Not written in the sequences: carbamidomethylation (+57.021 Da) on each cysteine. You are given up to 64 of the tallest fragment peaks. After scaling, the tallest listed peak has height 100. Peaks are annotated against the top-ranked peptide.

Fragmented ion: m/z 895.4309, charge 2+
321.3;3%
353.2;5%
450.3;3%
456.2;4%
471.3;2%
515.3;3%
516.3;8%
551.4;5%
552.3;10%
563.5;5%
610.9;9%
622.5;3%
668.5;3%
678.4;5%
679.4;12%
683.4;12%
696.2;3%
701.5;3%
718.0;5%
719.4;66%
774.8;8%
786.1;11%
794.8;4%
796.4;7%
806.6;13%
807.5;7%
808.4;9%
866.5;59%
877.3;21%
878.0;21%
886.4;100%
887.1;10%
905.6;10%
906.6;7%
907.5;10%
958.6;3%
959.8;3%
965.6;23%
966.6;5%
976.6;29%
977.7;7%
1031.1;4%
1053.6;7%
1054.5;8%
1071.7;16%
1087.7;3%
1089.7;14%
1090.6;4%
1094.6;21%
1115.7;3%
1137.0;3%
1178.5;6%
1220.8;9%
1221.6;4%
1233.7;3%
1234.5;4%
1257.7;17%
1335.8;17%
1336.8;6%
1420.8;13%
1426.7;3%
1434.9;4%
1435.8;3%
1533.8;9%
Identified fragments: b3-17 (353.2), b4-18 (515.3), b4-17 (516.3), y5 (622.5), a5 (668.5), b5-18 (678.4), b5-17 (679.4), y6-18 (701.5), y6 (719.4), b6-17 (808.4), y7 (866.5), p-18^2 (886.4), b7-17 (907.5), y8 (965.6), y8+i (966.6), b8-18 (1053.6), b8-17 (1054.5), b8 (1071.7), y9 (1094.6), y10 (1257.7), y11 (1420.8), b11-18 (1426.7), y12 (1533.8)
Best hit: QQIYYEVFPFEGNR 0.99
Mods: none
Monoisotopic mass: 1788.8471 Da
Matched intensity: 57%
Bonds covered: 8 of 13
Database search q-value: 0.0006
From protein: Haloacid dehalogenase-like hydrolase (NWMN_2054, A0A0H3K9Q4)
Species: Staphylococcus aureus

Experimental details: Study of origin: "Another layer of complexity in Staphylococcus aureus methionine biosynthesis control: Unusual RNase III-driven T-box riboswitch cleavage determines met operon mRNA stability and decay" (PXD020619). Species: Staphylococcus aureus subsp. aureus str. Newman. Sample conditions: strain: Newman; material: cells; medium: chemically defined medium without methionine; treatment: methionine addition after methionine deprivation; dose: 10 mM methionine. Enzyme used for proteolysis: trypsin. MS2 resolution: low (0.5 m/z tolerance).